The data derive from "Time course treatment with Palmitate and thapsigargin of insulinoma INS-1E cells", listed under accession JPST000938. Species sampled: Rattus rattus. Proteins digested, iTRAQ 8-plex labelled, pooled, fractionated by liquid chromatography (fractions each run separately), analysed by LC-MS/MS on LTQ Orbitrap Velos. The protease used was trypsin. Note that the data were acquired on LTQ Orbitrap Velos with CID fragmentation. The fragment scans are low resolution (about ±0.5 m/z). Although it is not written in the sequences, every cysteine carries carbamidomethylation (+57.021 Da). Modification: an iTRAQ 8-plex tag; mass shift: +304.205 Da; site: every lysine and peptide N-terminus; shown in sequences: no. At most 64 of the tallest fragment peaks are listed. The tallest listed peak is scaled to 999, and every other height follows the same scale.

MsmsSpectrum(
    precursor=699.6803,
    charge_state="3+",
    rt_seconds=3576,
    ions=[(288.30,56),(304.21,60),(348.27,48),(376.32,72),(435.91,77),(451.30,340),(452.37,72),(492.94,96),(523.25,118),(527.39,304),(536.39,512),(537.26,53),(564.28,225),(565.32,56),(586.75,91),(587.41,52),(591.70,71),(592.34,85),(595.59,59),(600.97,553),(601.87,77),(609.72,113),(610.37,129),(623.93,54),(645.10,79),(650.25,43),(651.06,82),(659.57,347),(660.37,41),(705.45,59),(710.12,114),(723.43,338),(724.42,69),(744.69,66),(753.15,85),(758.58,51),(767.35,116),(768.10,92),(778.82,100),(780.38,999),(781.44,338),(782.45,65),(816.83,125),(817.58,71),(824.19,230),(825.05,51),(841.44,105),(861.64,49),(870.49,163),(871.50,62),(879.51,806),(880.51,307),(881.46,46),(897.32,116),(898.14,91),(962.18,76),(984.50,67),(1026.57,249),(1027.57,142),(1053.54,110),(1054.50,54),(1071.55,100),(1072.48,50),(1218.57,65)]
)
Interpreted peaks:
304.21 y2
451.30 y3
564.28 y4
780.38 y6
879.51 y7
1026.57 y8
744.69 y12²⁺
861.64 y14²⁺
376.32 b1
523.25 b2
610.37 b3
723.43 b4
870.49 b5
984.50 b6
492.94 b6²⁺
1071.55 b7
536.39 b7²⁺
1218.57 b8
609.72 b8²⁺
659.57 b9²⁺
710.12 b10²⁺
767.35 b11²⁺
824.19 b12²⁺
897.32 b13²⁺
962.18 b14²⁺
592.34 b3-H2O
705.45 b4-H2O
1053.54 b7-H2O
527.39 b7-H2O²⁺
600.97 b8-H2O²⁺
758.58 b11-H2O²⁺
348.27 a1
452.37 y3 13C
565.32 y4 13C
724.42 b4 13C
781.44 y6 13C
871.50 b5 13C
880.51 y7 13C
1027.57 y8 13C
1072.48 b7 13C
Top hit: AM(+15.99)SIM(+15.99)NSFVTDIFER 99%
Monoisotopic mass: 2096.0225 Da; Mass error: -1.6 ppm; Explained intensity: 82%; Bonds covered: 14 of 14; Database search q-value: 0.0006; Order not fixed by the main ion series: none